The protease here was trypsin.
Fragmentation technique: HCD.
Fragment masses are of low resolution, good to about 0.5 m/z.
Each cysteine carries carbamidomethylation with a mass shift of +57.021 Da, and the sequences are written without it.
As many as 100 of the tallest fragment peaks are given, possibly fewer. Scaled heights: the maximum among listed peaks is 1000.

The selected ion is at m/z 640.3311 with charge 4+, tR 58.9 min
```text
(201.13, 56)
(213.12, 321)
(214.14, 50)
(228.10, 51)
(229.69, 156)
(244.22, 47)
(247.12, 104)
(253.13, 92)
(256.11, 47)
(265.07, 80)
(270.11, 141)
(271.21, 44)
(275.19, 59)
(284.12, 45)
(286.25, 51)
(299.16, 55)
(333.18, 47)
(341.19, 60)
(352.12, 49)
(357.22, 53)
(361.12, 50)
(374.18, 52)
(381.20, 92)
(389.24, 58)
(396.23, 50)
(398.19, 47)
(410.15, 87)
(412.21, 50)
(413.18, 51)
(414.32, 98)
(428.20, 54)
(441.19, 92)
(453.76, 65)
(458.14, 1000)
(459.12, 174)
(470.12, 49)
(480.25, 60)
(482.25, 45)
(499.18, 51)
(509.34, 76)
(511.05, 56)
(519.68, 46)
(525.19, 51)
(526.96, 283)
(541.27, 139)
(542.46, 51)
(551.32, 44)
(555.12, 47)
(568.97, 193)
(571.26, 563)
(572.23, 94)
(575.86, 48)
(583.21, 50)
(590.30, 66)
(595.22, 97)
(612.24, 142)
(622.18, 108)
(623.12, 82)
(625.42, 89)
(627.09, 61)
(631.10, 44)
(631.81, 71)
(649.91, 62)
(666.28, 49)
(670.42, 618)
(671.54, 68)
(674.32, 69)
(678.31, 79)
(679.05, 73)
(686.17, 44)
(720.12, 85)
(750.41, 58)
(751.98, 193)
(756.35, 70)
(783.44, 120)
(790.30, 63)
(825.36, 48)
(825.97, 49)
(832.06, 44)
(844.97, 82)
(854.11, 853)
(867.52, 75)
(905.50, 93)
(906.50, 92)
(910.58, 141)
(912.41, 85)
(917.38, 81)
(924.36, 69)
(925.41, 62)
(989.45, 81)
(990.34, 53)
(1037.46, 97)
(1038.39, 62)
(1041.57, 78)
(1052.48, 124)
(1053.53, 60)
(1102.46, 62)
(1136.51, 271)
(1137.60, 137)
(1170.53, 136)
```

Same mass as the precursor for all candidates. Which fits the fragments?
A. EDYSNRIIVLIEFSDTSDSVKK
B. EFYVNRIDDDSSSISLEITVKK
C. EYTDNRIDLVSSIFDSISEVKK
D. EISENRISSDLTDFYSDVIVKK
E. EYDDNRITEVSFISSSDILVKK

C (EYTDNRIDLVSSIFDSISEVKK). In terms of matched b and y ions, the counts are 5 for A, 7 for B, 18 for C, 5 for D and 12 for E.

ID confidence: 99%
Annotation: y3 at 374.18 | y5 at 590.30 | y8 at 905.50 | y9 at 1052.48 | y9 2+ at 526.96 | y12 2+ at 670.42 | y13 2+ at 720.12 | b8-H2O at 989.45 | a2 at 265.07 | a5 at 595.22 | y9 iso1 at 1053.53